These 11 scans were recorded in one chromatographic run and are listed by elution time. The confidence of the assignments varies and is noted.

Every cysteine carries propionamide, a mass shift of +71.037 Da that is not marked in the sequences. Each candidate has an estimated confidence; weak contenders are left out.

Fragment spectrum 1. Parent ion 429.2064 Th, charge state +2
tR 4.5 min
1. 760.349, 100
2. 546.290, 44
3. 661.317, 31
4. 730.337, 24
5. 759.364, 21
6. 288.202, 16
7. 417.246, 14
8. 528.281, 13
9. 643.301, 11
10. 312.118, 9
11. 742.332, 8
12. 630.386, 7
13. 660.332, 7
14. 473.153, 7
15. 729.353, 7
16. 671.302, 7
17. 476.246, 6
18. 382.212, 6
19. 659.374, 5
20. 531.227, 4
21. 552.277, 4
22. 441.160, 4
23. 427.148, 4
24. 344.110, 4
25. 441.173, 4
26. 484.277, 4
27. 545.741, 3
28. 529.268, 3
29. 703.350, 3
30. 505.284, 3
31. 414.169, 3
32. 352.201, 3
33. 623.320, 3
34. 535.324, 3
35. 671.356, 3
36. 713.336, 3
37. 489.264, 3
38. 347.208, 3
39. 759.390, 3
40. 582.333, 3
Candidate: no peptide assigned

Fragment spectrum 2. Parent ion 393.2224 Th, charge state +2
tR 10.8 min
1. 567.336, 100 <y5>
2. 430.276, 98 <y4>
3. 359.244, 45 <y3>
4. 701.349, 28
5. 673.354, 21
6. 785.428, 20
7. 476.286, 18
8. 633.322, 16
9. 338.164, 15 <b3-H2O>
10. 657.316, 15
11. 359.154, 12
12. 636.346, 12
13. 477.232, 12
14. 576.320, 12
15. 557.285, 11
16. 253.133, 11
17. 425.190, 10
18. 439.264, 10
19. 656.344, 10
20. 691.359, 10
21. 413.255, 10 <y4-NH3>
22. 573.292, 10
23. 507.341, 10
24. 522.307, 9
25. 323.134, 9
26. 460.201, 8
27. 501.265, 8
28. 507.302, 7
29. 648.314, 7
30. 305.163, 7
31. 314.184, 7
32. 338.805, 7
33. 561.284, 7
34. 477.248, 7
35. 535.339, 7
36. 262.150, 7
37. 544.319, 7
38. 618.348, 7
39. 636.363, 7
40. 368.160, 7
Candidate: AFHAALR - 45%

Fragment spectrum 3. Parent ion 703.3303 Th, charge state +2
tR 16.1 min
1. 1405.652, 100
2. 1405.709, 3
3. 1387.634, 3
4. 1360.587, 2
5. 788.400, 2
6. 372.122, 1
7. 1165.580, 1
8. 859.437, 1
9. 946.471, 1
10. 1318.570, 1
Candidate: no peptide assigned

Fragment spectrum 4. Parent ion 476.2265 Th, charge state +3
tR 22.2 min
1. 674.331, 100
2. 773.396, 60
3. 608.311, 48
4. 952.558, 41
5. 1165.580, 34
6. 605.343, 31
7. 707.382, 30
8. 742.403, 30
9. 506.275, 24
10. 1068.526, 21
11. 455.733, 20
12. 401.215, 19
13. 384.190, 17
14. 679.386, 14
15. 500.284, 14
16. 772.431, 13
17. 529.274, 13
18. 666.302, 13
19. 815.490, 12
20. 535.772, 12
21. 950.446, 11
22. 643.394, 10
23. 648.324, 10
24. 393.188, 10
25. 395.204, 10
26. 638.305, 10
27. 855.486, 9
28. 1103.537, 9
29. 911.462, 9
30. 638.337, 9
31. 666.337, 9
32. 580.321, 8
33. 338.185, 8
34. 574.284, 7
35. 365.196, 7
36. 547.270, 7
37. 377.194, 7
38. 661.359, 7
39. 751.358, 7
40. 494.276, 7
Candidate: not identified

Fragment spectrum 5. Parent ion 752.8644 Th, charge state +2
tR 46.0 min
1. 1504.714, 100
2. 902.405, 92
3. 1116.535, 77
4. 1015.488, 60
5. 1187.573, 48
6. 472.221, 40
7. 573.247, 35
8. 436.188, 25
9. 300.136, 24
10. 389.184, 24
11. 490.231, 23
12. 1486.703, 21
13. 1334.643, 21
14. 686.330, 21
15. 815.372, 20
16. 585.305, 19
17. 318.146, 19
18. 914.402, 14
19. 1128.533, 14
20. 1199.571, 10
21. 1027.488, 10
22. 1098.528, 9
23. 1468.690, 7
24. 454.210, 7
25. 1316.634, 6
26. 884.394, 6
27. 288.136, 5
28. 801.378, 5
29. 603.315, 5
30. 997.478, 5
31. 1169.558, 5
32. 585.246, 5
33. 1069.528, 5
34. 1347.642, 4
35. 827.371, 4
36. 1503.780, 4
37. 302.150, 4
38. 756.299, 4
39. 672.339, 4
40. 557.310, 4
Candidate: no reliable match

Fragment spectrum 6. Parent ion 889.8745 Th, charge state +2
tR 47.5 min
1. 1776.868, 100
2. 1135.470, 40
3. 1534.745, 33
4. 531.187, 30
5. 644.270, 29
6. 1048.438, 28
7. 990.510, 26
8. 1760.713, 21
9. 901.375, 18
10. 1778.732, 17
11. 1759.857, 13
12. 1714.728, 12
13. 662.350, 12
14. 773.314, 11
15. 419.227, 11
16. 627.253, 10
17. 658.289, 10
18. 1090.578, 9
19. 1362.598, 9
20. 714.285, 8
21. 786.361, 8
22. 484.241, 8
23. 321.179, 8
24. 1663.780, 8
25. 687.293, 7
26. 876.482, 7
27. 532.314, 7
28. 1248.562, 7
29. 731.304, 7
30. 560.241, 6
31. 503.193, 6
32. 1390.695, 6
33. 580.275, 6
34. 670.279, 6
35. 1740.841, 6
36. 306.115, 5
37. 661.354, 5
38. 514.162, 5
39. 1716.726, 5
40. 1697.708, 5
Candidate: unknown

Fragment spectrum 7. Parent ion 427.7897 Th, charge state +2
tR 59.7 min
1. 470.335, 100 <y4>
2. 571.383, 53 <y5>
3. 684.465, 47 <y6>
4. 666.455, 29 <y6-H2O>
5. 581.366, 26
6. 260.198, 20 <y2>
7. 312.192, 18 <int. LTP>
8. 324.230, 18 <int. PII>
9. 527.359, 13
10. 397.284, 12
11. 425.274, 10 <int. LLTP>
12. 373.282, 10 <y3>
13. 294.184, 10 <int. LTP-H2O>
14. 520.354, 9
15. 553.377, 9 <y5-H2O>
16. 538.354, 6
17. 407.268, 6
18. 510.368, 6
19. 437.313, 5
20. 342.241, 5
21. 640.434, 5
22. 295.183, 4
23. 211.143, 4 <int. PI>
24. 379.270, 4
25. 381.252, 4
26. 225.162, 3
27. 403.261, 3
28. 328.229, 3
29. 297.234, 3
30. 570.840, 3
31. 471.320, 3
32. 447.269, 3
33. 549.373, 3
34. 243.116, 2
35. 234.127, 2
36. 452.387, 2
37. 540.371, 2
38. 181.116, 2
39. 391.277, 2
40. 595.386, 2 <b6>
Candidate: GLLTPIIK - 90%

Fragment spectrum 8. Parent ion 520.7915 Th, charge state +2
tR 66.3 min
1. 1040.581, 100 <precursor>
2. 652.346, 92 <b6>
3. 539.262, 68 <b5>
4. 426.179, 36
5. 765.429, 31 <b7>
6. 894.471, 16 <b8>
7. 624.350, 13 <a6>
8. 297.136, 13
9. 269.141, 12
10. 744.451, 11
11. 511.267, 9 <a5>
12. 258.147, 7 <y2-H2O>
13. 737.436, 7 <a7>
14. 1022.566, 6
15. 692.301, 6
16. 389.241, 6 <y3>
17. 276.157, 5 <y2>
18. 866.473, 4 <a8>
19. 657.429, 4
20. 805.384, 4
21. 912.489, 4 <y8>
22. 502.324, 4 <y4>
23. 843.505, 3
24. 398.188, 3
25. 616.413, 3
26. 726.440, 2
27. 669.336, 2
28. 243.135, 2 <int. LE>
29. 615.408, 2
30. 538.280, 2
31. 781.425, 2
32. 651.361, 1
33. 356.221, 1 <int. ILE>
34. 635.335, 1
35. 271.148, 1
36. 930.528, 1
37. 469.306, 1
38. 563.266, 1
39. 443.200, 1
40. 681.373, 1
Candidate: KHADSILEK - 50%

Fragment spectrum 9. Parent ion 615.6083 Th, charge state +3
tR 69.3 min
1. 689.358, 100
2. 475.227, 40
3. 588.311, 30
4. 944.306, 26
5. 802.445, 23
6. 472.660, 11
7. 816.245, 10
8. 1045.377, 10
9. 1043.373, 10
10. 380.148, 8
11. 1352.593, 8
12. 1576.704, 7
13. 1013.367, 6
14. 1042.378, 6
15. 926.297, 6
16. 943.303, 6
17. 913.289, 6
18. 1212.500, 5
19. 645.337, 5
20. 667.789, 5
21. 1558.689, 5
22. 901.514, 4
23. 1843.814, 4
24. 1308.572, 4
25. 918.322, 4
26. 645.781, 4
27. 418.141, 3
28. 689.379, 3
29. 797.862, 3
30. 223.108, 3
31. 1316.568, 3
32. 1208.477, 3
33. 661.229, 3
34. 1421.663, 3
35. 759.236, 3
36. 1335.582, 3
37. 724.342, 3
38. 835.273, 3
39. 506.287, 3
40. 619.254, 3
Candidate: unassigned

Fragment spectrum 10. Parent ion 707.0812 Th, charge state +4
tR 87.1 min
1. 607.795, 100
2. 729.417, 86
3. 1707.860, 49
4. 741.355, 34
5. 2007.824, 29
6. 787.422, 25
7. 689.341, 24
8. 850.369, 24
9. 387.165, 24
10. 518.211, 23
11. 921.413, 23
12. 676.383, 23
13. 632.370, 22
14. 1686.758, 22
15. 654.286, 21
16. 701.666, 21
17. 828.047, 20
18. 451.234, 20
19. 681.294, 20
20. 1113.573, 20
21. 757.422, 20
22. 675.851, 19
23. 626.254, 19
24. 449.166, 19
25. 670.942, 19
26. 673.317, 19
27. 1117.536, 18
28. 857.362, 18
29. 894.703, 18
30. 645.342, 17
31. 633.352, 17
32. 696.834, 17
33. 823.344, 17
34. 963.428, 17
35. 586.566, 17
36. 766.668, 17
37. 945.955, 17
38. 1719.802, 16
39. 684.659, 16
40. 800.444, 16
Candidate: not identified

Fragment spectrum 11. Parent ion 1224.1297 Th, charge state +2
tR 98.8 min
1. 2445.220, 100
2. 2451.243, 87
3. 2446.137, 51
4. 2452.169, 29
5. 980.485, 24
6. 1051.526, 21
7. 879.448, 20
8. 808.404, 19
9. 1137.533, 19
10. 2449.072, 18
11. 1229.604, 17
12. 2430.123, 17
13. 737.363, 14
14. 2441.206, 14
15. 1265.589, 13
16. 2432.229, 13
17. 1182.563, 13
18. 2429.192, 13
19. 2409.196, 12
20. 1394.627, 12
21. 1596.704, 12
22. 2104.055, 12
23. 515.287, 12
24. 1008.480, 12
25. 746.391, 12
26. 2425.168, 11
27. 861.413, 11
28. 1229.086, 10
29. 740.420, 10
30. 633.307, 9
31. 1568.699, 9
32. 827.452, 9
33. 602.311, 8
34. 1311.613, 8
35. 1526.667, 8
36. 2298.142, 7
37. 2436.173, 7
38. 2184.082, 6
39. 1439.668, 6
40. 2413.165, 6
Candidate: unknown

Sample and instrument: The sample comes from Homo sapiens. Experimental condition: material: cerebral cortex; clinical group: chronic traumatic encephalopathy; extract: sarkosyl-insoluble fraction. The protease here was trypsin. Instrument used: timsTOF Pro.